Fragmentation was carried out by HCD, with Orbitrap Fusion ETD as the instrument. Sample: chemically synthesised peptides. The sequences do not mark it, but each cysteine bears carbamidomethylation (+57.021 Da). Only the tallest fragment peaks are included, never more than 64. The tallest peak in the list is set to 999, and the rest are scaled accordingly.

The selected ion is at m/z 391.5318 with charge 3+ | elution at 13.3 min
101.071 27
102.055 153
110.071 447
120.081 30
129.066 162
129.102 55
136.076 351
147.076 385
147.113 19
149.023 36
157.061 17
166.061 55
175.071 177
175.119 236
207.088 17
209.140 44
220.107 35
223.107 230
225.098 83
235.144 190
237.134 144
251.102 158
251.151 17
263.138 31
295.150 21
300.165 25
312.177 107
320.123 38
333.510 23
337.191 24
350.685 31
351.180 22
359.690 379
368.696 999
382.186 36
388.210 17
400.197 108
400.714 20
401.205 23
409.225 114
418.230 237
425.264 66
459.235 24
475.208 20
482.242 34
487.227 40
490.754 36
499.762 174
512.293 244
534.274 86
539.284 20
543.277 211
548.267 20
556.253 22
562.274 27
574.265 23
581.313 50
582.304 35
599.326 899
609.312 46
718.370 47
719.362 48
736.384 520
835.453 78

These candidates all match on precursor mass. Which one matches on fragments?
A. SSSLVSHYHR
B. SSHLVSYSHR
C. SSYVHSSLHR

C fits best. Matched b and y ions stand at 5 for A, 6 for B and 14 for C.

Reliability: 0.99
Fragment matches:
mz,ion
175.119,y1+
312.177,y2+
425.264,y3+
512.293,y4+
599.326,y5+
300.165,y5++
736.384,y6+
368.696,y6++
835.453,y7+
418.230,y7++
499.762,y8++
333.510,y8+++
543.277,y9++
175.071,b2+
574.265,b5+
295.150,y2-NH3+
581.313,y5-H2O+
582.304,y5-NH3+
718.370,y6-H2O+
719.362,y6-NH3+
359.690,y6-H2O++
409.225,y7-H2O++
490.754,y8-H2O++
534.274,y9-H2O++
157.061,b2-H2O+
320.123,b3-H2O+
556.253,b5-H2O+
147.076,a2+
207.088,int(HS-H2O)
209.140,int(VH-CO)
223.107,int(SY-CO)
225.098,int(HS)
235.144,int(YV-CO)
237.134,int(VH)
251.102,int(SY)
251.151,int(LH)
263.138,int(YV)
400.197,int(YVH)
487.227,int(SYVH)
110.071,imm H
136.076,imm Y
401.205,int(YVH) 13C